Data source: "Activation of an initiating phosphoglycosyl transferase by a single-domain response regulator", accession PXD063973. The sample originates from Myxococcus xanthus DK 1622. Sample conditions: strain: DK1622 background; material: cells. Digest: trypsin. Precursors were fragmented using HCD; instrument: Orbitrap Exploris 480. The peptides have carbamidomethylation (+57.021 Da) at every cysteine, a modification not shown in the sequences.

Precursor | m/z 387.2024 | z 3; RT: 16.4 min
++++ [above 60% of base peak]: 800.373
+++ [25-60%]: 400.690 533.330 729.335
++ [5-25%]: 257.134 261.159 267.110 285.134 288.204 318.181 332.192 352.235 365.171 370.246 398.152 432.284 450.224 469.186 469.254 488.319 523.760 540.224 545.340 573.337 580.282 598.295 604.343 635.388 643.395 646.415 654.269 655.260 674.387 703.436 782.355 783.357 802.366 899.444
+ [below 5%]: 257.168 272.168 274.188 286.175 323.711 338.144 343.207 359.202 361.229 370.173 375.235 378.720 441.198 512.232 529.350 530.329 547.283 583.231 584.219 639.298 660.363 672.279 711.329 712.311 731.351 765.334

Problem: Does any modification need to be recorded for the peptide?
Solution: No, none to report.

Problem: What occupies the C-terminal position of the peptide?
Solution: Lysine (K).

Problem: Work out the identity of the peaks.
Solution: y3 +ANK (332.192) | y4 +H (469.254) | y5 +E (598.295) | y6 +M (729.335) | y6^2 (365.171) | y7 +A (800.373) | y7^2 (400.690) | y9^2 +FV (523.760) | b2 +IF (261.159) | b8 (899.444) | b8^2 (450.224) | y5-18 (580.282) | y6-18 (711.329) | y6-17 (712.311) | y7-18 (782.355) | int EH (267.110) | int FVA (318.181) | int EHA (338.144) | int MEH (398.152) | int AMEH (469.186)

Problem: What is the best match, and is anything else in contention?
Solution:
1. IFVAMEHANK - 99%